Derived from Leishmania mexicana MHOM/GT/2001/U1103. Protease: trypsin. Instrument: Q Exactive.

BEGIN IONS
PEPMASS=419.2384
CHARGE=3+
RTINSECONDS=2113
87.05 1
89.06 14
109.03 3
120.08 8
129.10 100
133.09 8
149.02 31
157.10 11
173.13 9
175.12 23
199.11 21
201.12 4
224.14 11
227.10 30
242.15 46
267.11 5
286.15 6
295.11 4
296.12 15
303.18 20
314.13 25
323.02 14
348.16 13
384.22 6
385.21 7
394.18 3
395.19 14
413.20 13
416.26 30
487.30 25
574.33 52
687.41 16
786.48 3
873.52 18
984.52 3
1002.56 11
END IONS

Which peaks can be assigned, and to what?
[(175.12, "y1 +R"), (303.18, "y2 +Q"), (416.26, "y3 +L"), (487.30, "y4 +A"), (574.33, "y5 +S"), (687.41, "y6 +L"), (786.48, "y7 +V"), (873.52, "y8 +S"), (1002.56, "y9 +E"), (157.10, "b2 +GV"), (286.15, "y2-NH3"), (129.10, "a2"), (173.13, "LS-CO internal"), (199.11, "PE-CO internal"), (201.12, "LS internal"), (227.10, "PE internal"), (242.15, "LQ internal"), (296.12, "PES-H2O internal"), (314.13, "PES internal"), (413.20, "VPES internal")]

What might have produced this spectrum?
GVPESVLSALQR (0.99)